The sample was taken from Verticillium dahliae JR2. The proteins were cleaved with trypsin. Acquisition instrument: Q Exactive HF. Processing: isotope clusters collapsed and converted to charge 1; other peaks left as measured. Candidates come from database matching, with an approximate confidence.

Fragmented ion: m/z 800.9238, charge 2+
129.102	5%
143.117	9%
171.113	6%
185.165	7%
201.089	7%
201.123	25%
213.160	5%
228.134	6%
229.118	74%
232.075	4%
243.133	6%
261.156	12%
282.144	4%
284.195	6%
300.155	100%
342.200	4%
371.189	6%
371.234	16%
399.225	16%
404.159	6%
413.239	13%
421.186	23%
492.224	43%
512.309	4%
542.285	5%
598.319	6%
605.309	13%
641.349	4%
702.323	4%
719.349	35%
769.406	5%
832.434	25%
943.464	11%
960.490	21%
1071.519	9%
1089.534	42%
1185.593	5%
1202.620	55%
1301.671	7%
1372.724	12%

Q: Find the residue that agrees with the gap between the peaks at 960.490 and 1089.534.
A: The step is 129.044; glutamate (E) has residue mass 129.043 and matches it.

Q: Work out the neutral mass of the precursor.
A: From (m/z − 1.00728) × 2 we get 1599.833 Da.

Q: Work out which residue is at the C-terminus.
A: Lysine (K).

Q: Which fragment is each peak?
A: 261.156 -> y2+ +NK; 421.186 -> y3+ +C(+57.02); 492.224 -> y4+ +A; 605.309 -> y5+ +I; 719.349 -> y6+ +N; 832.434 -> y7+ +I; 960.490 -> y8+ +Q; 1089.534 -> y9+ +E; 1202.620 -> y10+ +L; 1372.724 -> y12+ +AV; 229.118 -> b2+ +VE; 300.155 -> b3+ +A; 399.225 -> b4+ +V; 512.309 -> b5+ +L; 641.349 -> b6+ +E; 769.406 -> b7+ +Q; 129.102 -> y1-H2O+; 404.159 -> y3-NH3+; 702.323 -> y6-NH3+; 943.464 -> y8-NH3+; 1071.519 -> y9-H2O+; 1185.593 -> y10-NH3+; 282.144 -> b3-H2O+; 201.123 -> a2+; 143.117 -> internal AV-CO; 171.113 -> internal AV; 185.165 -> internal VL-CO; 201.089 -> internal EA; 213.160 -> internal VL; 228.134 -> internal IN; 232.075 -> internal AC(+57.02); 243.133 -> internal LE; 284.195 -> internal AVL; 342.200 -> internal VLE; 371.189 -> internal LEQ; 413.239 -> internal EAVL

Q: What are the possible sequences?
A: VEAVLEQINIAC(+57.02)NK
Confidence: 99%
Alternatives: none in contention